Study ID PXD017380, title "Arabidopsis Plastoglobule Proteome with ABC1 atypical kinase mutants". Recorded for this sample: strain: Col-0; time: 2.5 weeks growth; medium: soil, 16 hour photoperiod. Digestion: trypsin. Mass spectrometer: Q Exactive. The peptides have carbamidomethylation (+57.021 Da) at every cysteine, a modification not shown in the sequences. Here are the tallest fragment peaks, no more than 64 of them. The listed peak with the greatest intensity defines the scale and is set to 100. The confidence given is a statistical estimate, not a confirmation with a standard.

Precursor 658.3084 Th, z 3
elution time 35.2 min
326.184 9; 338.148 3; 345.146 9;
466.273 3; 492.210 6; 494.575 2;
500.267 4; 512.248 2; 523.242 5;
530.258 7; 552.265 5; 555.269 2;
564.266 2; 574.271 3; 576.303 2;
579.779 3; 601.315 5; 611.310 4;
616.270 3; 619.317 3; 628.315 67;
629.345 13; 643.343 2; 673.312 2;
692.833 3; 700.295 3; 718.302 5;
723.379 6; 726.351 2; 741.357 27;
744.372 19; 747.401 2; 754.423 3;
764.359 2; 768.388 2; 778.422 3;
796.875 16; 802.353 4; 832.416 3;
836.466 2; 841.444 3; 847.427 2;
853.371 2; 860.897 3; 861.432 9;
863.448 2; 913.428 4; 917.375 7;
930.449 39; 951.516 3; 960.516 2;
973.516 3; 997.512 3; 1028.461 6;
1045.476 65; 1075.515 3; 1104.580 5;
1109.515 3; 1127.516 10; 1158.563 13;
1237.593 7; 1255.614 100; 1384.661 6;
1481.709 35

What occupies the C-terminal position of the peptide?
Lysine, K.

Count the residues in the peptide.
Peptide length = 15 residues.

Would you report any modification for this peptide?
Negative.

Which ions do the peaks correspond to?
y3 466.273 | y4 629.345 | y5 744.372 | y6 930.449 | y7 1045.476 | y7^2 523.242 | y8 1158.563 | y8^2 579.779 | y9 1255.614 | y9^2 628.315 | y10 1384.661 | y10^2 692.833 | y11 1481.709 | y11^2 741.357 | y14^2 913.428 | b4 492.210 | b6 718.302 | y5-H2O 726.351 | y7-NH3 1028.461 | y9-H2O 1237.593 | y12-H2O^2 796.875 | y13-H2O^2 860.897 | b6-H2O 700.295 | internal PIDW 512.248 | internal PEPID 552.265

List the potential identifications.
1) FSQEPEPIDWDYYRK | very high, 99%

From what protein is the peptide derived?
ATP synthase subunit d, mitochondrial (At3g52300, Q9FT52), residues 55 to 69; number of other genes with the same peptide: 1.

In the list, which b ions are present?
b4 and b6.